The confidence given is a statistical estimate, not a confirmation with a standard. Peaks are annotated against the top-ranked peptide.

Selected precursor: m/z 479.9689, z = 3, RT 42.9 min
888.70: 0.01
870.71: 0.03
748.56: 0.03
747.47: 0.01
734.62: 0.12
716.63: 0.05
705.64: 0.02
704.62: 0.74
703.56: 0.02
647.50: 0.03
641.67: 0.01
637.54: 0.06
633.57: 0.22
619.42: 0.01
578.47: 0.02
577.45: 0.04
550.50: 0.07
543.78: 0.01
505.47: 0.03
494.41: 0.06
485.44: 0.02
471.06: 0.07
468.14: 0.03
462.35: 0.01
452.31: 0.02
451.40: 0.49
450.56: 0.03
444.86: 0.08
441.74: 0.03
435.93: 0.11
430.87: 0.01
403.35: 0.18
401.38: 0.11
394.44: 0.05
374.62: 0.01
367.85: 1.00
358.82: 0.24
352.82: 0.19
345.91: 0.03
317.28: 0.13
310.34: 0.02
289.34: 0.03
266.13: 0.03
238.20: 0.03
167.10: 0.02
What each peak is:
y1 +K(+304.21): 451.40
y2 +V: 550.50
y3 +S: 637.54
y4 +P: 734.62
y4^2: 367.85
y5^2 +A: 403.35
b2 +(+304.21)-SL: 505.47
b3 +Q: 633.57
b3^2: 317.28
b4 +A: 704.62
b4^2: 352.82
b5^2 +P: 401.38
b6 +S: 888.70
b6^2: 444.86
b7^2 +V: 494.41
y4-18: 716.63
y4-18^2: 358.82
y5-18^2: 394.44
b6-18: 870.71
b6-18^2: 435.93
b7-18^2: 485.44
y1 iso1: 452.31
b4 iso1: 705.64
Possible peptides:
1) (+304.21)-SLQAPSVK(+304.21) 99%
Modified residues: a TMTpro tag on the N-terminus and a TMTpro tag on K8 | Formula: C52[13C]14H114N12[15N]4O18 | Calculated monoisotopic mass: 1436.8848 Da | Share of listed intensity explained: 88% | Bond coverage: 6 of 7 | From protein: Kinetochore protein NDC80 homolog (NDC80, O14777) | Species: Homo sapiens | Neutral mass: 1436.885 Da

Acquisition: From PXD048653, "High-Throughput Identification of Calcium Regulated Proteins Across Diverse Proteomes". Species of origin: Homo sapiens. The proteins underwent trypsin digestion. The instrument in this experiment was Orbitrap Eclipse; ions were fragmented by CID. Fragment masses are of low resolution, good to about 0.5 m/z.